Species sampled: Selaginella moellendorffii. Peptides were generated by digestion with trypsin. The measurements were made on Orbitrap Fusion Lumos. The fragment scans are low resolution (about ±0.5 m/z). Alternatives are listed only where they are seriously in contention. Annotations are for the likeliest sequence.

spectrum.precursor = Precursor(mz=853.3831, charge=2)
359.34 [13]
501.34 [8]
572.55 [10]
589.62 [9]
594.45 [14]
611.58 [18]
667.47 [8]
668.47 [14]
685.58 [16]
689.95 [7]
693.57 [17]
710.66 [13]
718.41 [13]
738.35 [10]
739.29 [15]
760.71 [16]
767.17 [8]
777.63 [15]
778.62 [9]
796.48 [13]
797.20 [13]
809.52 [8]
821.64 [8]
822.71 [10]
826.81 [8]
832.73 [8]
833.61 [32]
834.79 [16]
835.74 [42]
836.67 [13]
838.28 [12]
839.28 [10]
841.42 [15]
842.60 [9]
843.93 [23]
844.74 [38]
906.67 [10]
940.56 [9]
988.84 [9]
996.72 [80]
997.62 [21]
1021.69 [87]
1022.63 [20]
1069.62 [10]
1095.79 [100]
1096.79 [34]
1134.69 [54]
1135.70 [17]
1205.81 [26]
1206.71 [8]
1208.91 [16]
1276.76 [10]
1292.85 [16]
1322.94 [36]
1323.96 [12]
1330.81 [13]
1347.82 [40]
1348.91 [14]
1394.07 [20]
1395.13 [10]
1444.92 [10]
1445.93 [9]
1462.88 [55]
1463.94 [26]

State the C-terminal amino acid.
Lysine [K].

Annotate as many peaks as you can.
y3 = 359.34, y7 = 777.63, y8 = 906.67, y9 = 1021.69, y10 = 1134.69, y11 = 1205.81, y12 = 1292.85, y14++ = 760.71, b6 = 572.55, b7 = 685.58, b12 = 1276.76, b13 = 1347.82, b14 = 1462.88, b7-H2O = 667.47, b13-NH3 = 1330.81, b14-H2O = 1444.92, precursor-H2O++ = 844.74, y7 isotope = 778.62, y9 isotope = 1022.63, y10 isotope = 1135.70, y11 isotope = 1206.71, b13 isotope = 1348.91, b14-H2O isotope = 1445.93, b14 isotope = 1463.94

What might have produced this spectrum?
  DALNSAIDEEM[+15.9949]AADPK: near certain